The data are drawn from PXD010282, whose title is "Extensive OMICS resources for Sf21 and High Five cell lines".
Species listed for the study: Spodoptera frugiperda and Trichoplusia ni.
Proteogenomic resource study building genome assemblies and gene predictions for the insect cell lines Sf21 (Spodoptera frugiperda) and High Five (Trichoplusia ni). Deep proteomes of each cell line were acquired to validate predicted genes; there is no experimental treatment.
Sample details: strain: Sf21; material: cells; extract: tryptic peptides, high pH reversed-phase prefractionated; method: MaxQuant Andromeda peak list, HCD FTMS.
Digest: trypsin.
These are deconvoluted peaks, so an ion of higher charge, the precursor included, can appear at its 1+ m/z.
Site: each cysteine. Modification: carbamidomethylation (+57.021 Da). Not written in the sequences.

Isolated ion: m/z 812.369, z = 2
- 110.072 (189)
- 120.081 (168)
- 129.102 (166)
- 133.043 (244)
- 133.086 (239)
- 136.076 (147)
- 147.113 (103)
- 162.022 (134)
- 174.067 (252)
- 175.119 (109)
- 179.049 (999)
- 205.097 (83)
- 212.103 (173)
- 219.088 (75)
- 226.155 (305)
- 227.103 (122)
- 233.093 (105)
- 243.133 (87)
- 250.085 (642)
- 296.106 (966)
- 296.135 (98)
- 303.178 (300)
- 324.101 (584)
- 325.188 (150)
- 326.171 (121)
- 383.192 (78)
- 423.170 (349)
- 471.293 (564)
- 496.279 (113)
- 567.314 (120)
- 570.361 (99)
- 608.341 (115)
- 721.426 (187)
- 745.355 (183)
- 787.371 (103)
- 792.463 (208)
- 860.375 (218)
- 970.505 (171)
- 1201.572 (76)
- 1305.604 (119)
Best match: CYVCAPKPEVGLAC, 0.90
Mods: only the fixed ones
Molecular formula: C69H110N18O21S3
Matched intensity: 58%
Bonds covered: 6 of 13
Precursor neutral mass: 1622.723 Da
Residues whose order the peaks leave open: C1-Y2, C4-A5, P6-K7, P8-L12
Fragment ions: 133.04 a1+, 136.08 Imm-Y, 179.05 y1+, 226.16 internal PK, 227.10 internal PE, 250.09 y2+, 296.11 a2+, 324.10 b2+, 326.17 internal PEV, 383.19 internal PEVG, 423.17 b3+, 496.28 internal PEVGL, 567.31 internal PEVGLA, 608.34 internal PKPEVG, 745.36 y7+, 970.51 y9+, 1201.57 y11+